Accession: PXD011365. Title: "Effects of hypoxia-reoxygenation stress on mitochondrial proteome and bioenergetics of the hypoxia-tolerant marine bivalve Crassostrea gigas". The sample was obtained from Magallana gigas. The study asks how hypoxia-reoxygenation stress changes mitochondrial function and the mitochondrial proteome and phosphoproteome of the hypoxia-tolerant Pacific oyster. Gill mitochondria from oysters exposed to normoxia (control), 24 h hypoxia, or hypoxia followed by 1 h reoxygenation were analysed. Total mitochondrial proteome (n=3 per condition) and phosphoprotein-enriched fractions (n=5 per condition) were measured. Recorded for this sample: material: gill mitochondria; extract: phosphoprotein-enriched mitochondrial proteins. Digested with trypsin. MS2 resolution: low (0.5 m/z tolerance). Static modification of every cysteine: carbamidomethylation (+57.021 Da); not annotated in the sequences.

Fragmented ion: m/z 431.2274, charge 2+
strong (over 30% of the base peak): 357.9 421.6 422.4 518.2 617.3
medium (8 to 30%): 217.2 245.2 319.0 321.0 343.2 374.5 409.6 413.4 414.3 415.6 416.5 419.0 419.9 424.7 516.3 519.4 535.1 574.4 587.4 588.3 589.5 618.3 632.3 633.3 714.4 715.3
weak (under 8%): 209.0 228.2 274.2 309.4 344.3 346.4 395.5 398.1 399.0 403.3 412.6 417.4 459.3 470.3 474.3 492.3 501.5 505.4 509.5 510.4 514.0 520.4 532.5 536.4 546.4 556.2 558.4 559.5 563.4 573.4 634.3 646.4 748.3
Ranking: {"FPVGDAQK": "99%"}
Modified residues: none | Formula: C39H60N10O12 | Calculated mass: 860.4392 Da | Matched intensity: 41% | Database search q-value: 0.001 | Protein match: Dolichyl-diphosphooligosaccharide--protein glycosyltransferase subunit 2 (CGI_10009177, K1QHM2)
Fragment assignments:
357.9: y7²⁺
422.4: p-H2O²⁺
617.3: y6
518.2: y5
714.4: y7
217.2: a2
245.2: b2
618.3: y6+i
516.3: b5
519.4: y5+i
587.4: b6
346.4: y3